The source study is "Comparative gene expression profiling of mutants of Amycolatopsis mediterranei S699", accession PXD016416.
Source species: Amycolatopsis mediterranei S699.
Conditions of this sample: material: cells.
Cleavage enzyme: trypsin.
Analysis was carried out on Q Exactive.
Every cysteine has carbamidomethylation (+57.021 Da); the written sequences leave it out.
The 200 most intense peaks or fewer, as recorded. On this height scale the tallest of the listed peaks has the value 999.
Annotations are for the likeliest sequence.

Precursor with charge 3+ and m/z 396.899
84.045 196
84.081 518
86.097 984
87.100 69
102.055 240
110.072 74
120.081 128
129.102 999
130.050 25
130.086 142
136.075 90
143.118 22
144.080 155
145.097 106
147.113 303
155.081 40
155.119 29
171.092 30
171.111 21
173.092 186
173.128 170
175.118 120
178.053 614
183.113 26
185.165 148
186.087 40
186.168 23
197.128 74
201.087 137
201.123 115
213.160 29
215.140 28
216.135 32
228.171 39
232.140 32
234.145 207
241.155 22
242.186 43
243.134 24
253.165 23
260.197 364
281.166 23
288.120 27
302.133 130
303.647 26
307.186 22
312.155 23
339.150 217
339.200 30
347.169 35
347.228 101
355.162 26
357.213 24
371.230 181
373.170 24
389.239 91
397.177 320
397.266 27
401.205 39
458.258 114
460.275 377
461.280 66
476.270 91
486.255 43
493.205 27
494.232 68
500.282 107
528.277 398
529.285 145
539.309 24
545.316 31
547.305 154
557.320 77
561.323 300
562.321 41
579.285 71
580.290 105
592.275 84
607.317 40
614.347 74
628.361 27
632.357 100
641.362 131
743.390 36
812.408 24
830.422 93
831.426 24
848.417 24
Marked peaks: 84.05 = immonium E-H2O | 84.08 = immonium K-NH3 | 86.10 = immonium L/I | 87.10 = immonium L/I isotope | 102.06 = immonium E | 129.10 = y(1)-H2O | 130.09 = y(1)-NH3 | 147.11 = y(1) | 228.17 = b(2) | 242.19 = y(2)-H2O | 260.20 = y(2) | 281.17 = y(5)^2+ | 288.12 = int. SEA | 302.13 = int. EAT | 371.23 = y(3)-H2O | 373.17 = int. EATA | 389.24 = y(3) | 401.21 = int. LSEA | 458.26 = int. KLSE | 460.28 = y(4) | 461.28 = y(4) isotope | 545.32 = y(10)^2+ | 557.32 = b(5) | 561.32 = y(5) | 614.35 = y(6)-H2O | 628.36 = b(6) | 632.36 = y(6) | 743.39 = y(7)-H2O | 830.42 = y(8)-H2O | 831.43 = y(8)-H2O isotope
Proposed sequence: VKLSEATAELK (99%)
Modifications: none; Formula: C52H93N13O18; Explained intensity: 52%; Bonds covered: 8 of 10; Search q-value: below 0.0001; Protein match: Pyrophosphate--fructose 6-phosphate 1-phosphotransferase (pfp, Q9AGC0); Organism: Amycolatopsis mediterranei